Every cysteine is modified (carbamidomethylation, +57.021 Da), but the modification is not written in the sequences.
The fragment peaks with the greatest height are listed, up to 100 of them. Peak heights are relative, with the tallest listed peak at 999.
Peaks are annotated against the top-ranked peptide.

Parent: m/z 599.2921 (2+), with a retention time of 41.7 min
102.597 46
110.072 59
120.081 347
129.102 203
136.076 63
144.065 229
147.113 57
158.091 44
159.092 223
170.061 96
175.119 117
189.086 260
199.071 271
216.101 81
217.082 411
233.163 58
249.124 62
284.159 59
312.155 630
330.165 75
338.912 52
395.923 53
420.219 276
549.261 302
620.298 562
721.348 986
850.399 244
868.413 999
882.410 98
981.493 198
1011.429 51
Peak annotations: y1 175.119; y4 420.219; y5 549.261; y6 620.298; y7 721.348; y8 868.413; y9 981.493; b2 217.082; b3 330.165; y1-NH3 158.091; y8-H2O 850.399; b2-H2O 199.071; b3-H2O 312.155; a2 189.086; internal-FT 249.124; Imm-F 120.081
Top hit: DTLFTAESGTR
Reliability: confident
Precursor error: +1.9 ppm; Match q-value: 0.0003; Stretches of unproven order: D1-T2, S8-T10

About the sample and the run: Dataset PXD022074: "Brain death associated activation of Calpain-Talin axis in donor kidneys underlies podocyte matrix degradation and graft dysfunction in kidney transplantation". Sample organism: Homo sapiens. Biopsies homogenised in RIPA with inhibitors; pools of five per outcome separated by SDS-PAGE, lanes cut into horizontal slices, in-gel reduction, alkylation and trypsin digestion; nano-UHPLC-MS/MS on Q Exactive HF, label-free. Conditions of this sample: run type: fraction series; material: kidney cortex biopsy, pooled; fraction: gel slice 03. Digestion: trypsin. For these measurements the instrument was Q Exactive HF.